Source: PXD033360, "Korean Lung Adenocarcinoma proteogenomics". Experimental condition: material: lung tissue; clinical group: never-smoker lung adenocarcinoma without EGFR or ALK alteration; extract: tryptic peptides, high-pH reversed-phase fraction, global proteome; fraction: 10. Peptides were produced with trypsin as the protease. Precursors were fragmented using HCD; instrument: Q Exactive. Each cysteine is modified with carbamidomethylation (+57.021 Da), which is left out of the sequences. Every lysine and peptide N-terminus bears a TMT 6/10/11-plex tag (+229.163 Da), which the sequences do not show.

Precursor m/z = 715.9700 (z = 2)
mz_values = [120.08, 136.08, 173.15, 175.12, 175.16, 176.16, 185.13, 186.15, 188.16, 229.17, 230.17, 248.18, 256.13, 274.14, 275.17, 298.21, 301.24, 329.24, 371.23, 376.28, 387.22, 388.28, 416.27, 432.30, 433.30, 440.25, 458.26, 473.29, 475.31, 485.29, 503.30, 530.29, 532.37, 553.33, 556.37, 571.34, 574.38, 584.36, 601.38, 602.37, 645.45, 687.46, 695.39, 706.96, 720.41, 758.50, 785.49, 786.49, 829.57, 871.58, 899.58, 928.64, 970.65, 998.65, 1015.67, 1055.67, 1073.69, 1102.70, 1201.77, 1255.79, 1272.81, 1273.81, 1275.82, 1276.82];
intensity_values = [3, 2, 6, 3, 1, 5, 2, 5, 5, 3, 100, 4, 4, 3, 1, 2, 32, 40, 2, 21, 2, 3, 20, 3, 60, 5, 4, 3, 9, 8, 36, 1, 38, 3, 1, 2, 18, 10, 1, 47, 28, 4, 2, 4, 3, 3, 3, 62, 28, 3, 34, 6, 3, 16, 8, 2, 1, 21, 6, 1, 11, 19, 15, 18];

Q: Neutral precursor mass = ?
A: Applying (m/z − 1.00728) × 2 yields 1429.925 Da.

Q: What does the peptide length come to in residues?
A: 10 amino acid residues.

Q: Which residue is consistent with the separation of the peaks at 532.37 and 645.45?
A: The gap is 113.08, which matches leucine or isoleucine (L/I), residue mass 113.08.

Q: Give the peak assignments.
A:
376.28,y1 +K
433.30,y2 +G
532.37,y3 +V
645.45,y4 +L
829.57,y6 +LA
928.64,y7 +V
1015.67,y8 +S
1102.70,y9 +S
329.24,b1 +V
416.27,b2 +S
503.30,b3 +S
602.37,b4 +V
786.49,b6 +LA
899.58,b7 +L
998.65,b8 +V
1055.67,b9 +G
485.29,b3-H2O
584.36,b4-H2O
301.24,a1
388.28,a2
475.31,a3
574.38,a4
758.50,a6
871.58,a7
970.65,a8
706.96,p-H2O++
185.13,internal-LA
256.13,internal-SSV-H2O
274.14,internal-SSV
298.21,internal-LAL
371.23,internal-SVLA
387.22,internal-SSVL
230.17,intact tag

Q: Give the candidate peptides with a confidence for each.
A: VSSVLALVGK - 99%

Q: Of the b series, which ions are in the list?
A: b1, b2, b3, b4, b6, b7, b8 and b9.

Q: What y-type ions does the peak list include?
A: y1, y2, y3, y4, y6, y7, y8 and y9.

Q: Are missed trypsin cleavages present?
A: No site was missed.

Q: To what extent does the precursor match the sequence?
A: Computed m/z 715.9710, giving -1.4 ppm error.